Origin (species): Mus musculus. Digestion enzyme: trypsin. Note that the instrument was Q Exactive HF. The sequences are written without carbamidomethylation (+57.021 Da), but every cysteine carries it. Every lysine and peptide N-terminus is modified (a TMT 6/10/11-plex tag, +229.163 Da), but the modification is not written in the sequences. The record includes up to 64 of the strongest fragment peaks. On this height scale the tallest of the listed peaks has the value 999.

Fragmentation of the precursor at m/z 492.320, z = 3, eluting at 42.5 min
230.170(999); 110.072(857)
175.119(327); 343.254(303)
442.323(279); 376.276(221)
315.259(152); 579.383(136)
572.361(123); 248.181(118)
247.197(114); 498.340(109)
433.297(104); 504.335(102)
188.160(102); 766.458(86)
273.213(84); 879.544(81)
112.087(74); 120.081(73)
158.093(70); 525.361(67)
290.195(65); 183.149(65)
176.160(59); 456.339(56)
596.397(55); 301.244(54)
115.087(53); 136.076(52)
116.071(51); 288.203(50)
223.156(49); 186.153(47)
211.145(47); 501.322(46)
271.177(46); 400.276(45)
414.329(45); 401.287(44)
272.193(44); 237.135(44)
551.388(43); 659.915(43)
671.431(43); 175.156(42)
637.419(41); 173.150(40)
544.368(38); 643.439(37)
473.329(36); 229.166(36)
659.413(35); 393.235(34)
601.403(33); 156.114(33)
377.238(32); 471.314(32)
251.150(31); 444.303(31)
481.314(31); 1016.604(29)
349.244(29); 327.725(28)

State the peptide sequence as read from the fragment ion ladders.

In neutral form, the 3+ precursor at m/z 492.320 has a mass of 1473.938 Da.

From the C-terminus, the y series, with water plus one proton (19.018) as its origin:
y1 175.119: +156.101 = R
y2 288.203: +113.084 = L/I
y3 401.287: +113.084 = L/I
y4 498.340: +97.053 = P
Last y ion to whole peptide (MH+): 976.61 = an open gap

Reading from the N-terminal end, the b series starts at a proton (1.007):
b1 343.254: +342.247 = L/I with the terminal +229.16
b2 442.323: +99.069 = V
b3 579.383: +137.060 = H

b 579.383 plus y 498.340 differs from the neutral mass plus two protons by 398.23 = an open gap

Putting the steps together: LVH<398.23>PLLR. This is not a full sequence. Leu and Ile weigh the same, so both are written L.

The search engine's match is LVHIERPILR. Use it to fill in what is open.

IER weighs 398.228, for the gap of 398.23.
The whole peptide comes to 1473.935 Da, against 1473.938 measured.

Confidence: 99%
Ion assignments: 110.072 (imm. H), 112.087 (imm. R-NH3), 158.093 (y1-NH3+), 175.119 (y1+), 183.149 (int. PI-CO), 211.145 (int. PI), 223.156 (int. HI-CO), 230.170 (intact tag), 237.135 (int. VH), 251.150 (int. HI), 271.177 (y2-NH3+), 288.203 (y2+), 290.195 (b3++), 315.259 (a1+), 327.725 (y5++), 343.254 (b1+), 401.287 (y3+), 414.329 (a2+), 442.323 (b2+), 481.314 (y4-NH3+), 498.340 (y4+), 551.388 (a3+), 579.383 (b3+), 637.419 (y5-NH3+), 766.458 (y6-NH3+), 879.544 (y7-NH3+), 1016.604 (y8-NH3+)